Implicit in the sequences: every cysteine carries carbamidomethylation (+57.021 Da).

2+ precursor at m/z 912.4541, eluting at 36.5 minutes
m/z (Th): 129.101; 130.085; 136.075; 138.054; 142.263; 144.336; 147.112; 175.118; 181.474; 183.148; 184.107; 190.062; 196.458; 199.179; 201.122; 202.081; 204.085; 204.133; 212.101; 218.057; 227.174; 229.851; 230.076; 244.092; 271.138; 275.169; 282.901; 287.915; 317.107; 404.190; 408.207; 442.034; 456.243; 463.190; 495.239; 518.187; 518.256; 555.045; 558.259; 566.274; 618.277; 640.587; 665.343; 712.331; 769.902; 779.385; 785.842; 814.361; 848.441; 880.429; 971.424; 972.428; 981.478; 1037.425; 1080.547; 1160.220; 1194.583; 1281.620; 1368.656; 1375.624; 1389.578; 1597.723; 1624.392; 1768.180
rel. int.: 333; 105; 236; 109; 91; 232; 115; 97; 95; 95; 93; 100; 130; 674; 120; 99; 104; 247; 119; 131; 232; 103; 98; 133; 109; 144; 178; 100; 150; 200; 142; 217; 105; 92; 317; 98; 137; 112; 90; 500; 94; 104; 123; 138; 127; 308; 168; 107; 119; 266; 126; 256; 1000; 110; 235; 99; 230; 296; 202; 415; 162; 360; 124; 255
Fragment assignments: y1 147.112, y4 408.207, y5 495.239, y6 566.274, y7 665.343, y8 779.385, y9 880.429, y10 981.478, y11 1080.547, y12 1194.583, y13 1281.620, y14 1368.656, y16 1597.723, b2 227.174, b4 456.243, y1-H2O 129.101, y1-NH3 130.085, a2 199.179, internal VT 201.122, internal NS 202.081, internal DN 230.076, internal DNS 317.107
Sequences that fit:
#1 IIDNSSNVTTNVASSSSK - 0.99
Elemental formula: C73H126N22O32 | Precursor error: +1.5 ppm | Bond coverage: 13 of 17 | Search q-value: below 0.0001 | Protein: Serine/arginine-rich splicing factor 3-like (LOC115582826, A0A671XJF3) | Protein positions: 3266-3283 | Taxon: Sparus aurata | Measured neutral mass: 1822.894 Da

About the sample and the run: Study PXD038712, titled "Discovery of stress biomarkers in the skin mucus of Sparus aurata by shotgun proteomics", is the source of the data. The material is from Sparus aurata. Conditions of this sample: material: skin mucus; treatment: hypoxia. The sample was digested using trypsin. Instrument | Q Exactive.